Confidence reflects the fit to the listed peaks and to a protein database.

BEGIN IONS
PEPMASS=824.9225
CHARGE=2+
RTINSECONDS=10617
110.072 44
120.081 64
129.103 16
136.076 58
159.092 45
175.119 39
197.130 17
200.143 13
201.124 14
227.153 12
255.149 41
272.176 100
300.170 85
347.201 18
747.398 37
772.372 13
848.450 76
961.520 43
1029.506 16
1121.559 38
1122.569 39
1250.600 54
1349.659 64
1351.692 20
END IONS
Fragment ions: 175.12 (y1), 347.20 (y3), 747.40 (y7), 848.45 (y8), 961.52 (y9), 1121.56 (y10), 1250.60 (y11), 1349.66 (y12), 300.17 (b2), 272.18 (a2), 159.09 (imm. W), 1122.57 (y10 isotope)
Peptide call: WLVEC(+57.02)LTATLDTAR (confidence 0.99)
Mods: carbamidomethylation on C5 | Formula: C72H117N19O23S | Monoisotopic mass: 1647.8290 Da | Precursor error: +0.9 ppm | Cleavages seen: 8 of 13 | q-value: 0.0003 | Order not shown by the fragments: W1-L2, A8-D11, T12-A13

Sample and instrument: Digestion enzyme: trypsin. The measurements were made on Q Exactive.